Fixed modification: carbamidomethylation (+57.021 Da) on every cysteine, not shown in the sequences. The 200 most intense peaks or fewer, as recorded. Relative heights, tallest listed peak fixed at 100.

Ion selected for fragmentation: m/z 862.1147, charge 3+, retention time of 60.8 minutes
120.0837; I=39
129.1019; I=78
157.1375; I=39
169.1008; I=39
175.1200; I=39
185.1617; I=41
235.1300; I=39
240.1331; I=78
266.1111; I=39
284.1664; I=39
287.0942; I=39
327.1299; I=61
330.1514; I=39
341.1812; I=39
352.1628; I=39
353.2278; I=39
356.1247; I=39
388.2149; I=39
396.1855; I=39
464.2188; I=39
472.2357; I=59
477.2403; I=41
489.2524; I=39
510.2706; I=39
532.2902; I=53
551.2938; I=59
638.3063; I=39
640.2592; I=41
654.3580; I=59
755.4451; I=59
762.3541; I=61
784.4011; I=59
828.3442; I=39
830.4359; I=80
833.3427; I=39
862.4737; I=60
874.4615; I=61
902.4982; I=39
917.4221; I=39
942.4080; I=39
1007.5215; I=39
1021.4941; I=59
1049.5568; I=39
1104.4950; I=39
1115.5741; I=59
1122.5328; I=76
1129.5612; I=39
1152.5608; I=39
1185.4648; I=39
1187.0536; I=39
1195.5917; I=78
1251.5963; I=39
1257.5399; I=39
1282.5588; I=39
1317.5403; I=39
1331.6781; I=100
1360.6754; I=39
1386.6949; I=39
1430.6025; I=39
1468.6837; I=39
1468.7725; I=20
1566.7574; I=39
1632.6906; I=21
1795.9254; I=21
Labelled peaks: 129.10 -> y1-18; 464.22 -> b5; 784.40 -> b15^2; 902.50 -> y8; 1331.68 -> y12
Proposed peptide: ASPHADTTILFVKGEDFPANNIVK (confidence 90%)
Chemical formula: C117H182N30O36 | Calculated mass: 2583.3333 Da | Mass error: -4.3 ppm | Matched intensity: 11% | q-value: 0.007 | Observed mass: 2583.322 Da | Order not shown by the fragments: A1-A5, D6-V12, K13-E15, F17-K24

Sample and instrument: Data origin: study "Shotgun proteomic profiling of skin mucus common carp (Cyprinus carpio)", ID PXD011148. The biological material was derived from Cyprinus carpio. Conditions of this sample: material: skin mucus; treatment: Ichthyophthirius multifiliis exposure by cohabitation; time: 9 days post-exposure; group: exposed 9 days. Digest: trypsin. Instrument = TripleTOF 5600.